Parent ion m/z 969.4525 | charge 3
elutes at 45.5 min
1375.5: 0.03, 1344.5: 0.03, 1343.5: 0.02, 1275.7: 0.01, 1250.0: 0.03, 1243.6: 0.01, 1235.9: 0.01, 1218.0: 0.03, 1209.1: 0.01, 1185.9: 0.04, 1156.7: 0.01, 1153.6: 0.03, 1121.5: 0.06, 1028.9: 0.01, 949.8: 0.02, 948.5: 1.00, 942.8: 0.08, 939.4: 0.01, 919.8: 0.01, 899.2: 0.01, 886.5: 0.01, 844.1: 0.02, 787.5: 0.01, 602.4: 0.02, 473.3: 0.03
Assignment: [TMT6plex]-QDEGQVC[Carbamidomethyl]PLC[Carbamidomethyl]NRPLAGSEQEM[Oxidation]SR
Confidence in the match: 90%
Modified residues: a TMT 6/10/11-plex tag on the N-terminus, carbamidomethylation on C7, carbamidomethylation on C10 and oxidation on M21
Elemental formula: C113[13C]4H193N36[15N]O43S3
Calculated mass: 2905.3320 Da
Precursor error: +1.3 ppm
Matched intensity: 76%
Cleavages seen: 7 of 22
Source protein: Isoform 2 of E3 ubiquitin-protein ligase RNF220 (RNF220, Q5VTB9-3)
Taxon: Homo sapiens
Precursor neutral mass: 2905.336 Da
Fragment matches:
939.4,y8
1218.0,y21(2+)
473.3,b2
602.4,b3
886.5,b6
948.5,b14(2+)
1121.5,b18(2+)
1250.0,b20(2+)

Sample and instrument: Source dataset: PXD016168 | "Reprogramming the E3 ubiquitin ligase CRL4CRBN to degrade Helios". This one is from Homo sapiens. Sample details: run type: fraction series; strain: Jurkat; material: cells; health: T-cell acute lymphoblastic leukemia cell line; time: 4 hours; tmt channels: vehicle (DMSO) x3, ALV1 1 µM, ALV2 1 µM; fraction: 20. Enzyme used for proteolysis: trypsin. MS/MS on Orbitrap Fusion Lumos, fragmentation by CID. Expect fragment mass errors of up to 0.5 m/z.